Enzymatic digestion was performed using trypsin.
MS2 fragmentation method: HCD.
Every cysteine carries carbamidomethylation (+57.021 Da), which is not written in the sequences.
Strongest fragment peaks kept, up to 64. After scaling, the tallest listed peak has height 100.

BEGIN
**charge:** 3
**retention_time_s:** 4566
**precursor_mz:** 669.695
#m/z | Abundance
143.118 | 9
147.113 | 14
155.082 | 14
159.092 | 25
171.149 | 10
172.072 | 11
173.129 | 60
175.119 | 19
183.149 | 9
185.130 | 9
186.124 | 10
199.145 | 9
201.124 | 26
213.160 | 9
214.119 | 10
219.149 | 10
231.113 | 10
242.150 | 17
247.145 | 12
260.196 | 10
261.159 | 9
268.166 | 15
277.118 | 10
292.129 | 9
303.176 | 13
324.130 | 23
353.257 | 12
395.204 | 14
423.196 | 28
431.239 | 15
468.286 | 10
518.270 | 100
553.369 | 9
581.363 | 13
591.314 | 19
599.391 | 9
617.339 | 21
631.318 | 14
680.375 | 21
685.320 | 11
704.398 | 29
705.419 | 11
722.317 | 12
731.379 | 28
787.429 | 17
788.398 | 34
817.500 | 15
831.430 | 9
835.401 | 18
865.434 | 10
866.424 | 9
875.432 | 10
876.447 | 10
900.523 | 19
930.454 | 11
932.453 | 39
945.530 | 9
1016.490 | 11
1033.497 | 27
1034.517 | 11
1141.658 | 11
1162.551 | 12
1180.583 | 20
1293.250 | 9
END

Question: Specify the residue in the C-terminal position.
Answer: Arginine, R.

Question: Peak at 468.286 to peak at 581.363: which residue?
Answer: Delta = 113.077; match: leucine or isoleucine (L/I) (residue mass 113.084).

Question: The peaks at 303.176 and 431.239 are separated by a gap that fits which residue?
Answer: The spacing of 128.063 matches glutamine (Q), whose residue mass is 128.059.

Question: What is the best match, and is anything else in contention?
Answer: SLGPLIFVFTGSGNVSQGAR, 0.99

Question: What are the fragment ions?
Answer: 155.082 (int. GP), 172.072 (int. GN), 173.129 (a2), 175.119 (y1), 186.124 (int. NV-CO), 201.124 (b2), 214.119 (int. NV), 219.149 (int. FV-CO), 247.145 (int. FV), 261.159 (int. IF), 268.166 (int. LGP), 303.176 (y3), 431.239 (y4), 468.286 (b5), 518.270 (y5), 553.369 (a6), 581.363 (b6), 617.339 (y6), 631.318 (y13-H2O²⁺), 731.379 (y7), 788.398 (y8), 875.432 (y9), 932.453 (y10), 1016.490 (y11-NH3), 1033.497 (y11), 1162.551 (y12-H2O), 1180.583 (y12)

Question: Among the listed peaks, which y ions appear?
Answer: y1, y3, y4, y5, y6, y7, y8, y9, y10, y11 and y12.

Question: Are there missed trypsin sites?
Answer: No missed sites.